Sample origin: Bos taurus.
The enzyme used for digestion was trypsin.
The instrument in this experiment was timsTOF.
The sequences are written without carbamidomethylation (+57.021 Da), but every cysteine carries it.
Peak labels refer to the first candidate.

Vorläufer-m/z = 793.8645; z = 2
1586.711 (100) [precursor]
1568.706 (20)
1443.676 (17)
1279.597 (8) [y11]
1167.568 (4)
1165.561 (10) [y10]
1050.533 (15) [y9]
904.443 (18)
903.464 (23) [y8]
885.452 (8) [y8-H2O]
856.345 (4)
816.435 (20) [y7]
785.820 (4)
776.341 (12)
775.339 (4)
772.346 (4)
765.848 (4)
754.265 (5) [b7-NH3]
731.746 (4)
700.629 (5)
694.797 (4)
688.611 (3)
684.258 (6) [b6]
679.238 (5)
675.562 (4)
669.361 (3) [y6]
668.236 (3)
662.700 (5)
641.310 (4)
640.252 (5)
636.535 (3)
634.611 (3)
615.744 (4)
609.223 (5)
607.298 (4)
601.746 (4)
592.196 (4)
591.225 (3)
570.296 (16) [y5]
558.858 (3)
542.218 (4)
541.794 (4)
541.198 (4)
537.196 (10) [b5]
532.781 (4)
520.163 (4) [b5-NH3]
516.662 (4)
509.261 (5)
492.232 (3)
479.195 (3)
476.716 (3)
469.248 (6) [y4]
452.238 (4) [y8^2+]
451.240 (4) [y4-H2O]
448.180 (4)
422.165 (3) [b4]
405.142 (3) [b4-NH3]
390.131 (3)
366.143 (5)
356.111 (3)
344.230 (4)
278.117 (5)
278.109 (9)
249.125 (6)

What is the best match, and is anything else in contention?
GSYNDFSFVTHANK (confidence 0.99)

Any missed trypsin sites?
No site was missed.

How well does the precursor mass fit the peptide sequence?
Theory gives m/z 793.8653; the error is then -1.1 ppm.

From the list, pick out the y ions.
y4, y5, y6, y7, y8, y9, y10 and y11.

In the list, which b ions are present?
b4, b5 and b6.